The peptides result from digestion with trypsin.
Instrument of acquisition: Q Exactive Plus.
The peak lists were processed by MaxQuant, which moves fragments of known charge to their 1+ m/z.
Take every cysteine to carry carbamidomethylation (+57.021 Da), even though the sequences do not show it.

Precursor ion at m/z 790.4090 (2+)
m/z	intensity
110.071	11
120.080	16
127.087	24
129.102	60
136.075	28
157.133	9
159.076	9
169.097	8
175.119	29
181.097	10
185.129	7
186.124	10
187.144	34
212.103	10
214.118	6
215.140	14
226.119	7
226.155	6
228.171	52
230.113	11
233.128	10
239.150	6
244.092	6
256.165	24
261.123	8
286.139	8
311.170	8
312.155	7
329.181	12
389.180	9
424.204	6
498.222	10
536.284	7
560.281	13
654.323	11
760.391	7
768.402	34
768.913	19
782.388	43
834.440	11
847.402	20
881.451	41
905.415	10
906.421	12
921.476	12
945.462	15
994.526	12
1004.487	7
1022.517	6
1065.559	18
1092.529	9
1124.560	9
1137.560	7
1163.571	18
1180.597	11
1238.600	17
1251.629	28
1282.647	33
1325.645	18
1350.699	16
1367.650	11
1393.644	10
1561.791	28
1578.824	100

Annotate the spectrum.
175.119 (y1) | 654.323 (y5) | 782.388 (y6) | 881.451 (y7) | 994.526 (y8) | 1065.559 (y9) | 1180.597 (y10) | 1251.629 (y11) | 1350.699 (y12) | 230.113 (b2) | 329.181 (b3) | 1163.571 (y10-NH3) | 212.103 (b2-H2O) | 311.170 (b3-H2O) | 312.155 (b3-NH3) | 498.222 (b5-NH3) | 286.139 (internal VAD) | 136.075 (Y immonium)

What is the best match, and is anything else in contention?
QTVADAIVQYQSTR
Certainty: 99%

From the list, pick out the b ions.
b2 and b3.

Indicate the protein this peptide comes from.
Helicase ATP-binding domain-containing protein (PA2732, Q9I0B0), residues 181 to 194.

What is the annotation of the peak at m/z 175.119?
m/z 175.119 is identified as y1, representing the last residue (R), charge 1+.

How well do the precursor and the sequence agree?
Error +2.1 ppm vs. calculated m/z 790.4074.